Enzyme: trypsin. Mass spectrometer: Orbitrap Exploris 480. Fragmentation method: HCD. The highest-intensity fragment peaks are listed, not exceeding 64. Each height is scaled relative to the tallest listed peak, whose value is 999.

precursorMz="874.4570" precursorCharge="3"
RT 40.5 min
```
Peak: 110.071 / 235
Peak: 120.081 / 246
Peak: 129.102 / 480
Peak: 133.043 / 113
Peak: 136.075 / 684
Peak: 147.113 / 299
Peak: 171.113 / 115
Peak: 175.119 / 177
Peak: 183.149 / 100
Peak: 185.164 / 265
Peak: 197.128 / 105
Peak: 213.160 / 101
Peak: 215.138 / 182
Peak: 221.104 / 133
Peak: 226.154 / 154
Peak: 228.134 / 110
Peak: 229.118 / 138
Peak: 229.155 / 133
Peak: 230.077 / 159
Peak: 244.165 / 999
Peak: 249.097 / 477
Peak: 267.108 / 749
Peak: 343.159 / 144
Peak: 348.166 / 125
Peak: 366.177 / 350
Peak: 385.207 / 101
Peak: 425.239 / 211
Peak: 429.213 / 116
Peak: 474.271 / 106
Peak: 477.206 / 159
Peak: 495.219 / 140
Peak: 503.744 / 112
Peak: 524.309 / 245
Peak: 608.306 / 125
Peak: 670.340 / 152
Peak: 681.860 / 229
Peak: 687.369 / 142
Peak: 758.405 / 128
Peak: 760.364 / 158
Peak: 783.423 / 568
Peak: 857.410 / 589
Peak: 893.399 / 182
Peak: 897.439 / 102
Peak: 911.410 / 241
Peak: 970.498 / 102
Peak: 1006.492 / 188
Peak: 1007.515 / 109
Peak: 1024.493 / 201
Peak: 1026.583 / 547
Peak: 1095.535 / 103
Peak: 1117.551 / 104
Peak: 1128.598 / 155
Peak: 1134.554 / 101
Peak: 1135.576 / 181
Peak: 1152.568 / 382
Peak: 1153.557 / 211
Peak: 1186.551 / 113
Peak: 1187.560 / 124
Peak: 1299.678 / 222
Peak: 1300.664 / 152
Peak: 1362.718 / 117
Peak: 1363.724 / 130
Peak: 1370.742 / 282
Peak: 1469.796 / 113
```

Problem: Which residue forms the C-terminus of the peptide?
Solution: K, that is, lysine.

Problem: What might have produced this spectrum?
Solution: EHVELSDTIQVAC(+57.02)LPEKDSLLPK
Probability: 99%

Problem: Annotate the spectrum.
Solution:
- Imm-H, 110.071
- y1-H2O, 129.102
- Imm-C(cam), 133.043
- y1, 147.113
- int. VA, 171.113
- int. TI-H2O, 197.128
- int. TI, 215.138
- y2-H2O, 226.154
- int. QV, 228.134
- int. VE, 229.118
- y2, 244.165
- b2-H2O, 249.097
- b2, 267.108
- b6++, 348.166
- b3, 366.177
- b4-H2O, 477.206
- b4, 495.219
- b9-H2O++, 503.744
- b5, 608.306
- int. PEKDSL, 670.340
- b8-H2O, 893.399
- b8, 911.410
- b9-H2O, 1006.492
- y18++, 1007.515
- b9, 1024.493
- y9, 1026.583
- y20++, 1128.598
- b10-H2O, 1134.554
- b10, 1152.568
- y11, 1299.678
- y12, 1370.742
- y13, 1469.796

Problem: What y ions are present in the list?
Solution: y1, y2, y9, y11, y12, y13, y18 and y20.

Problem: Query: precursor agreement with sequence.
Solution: The m/z calculates to 874.4545, so the error is +2.8 ppm.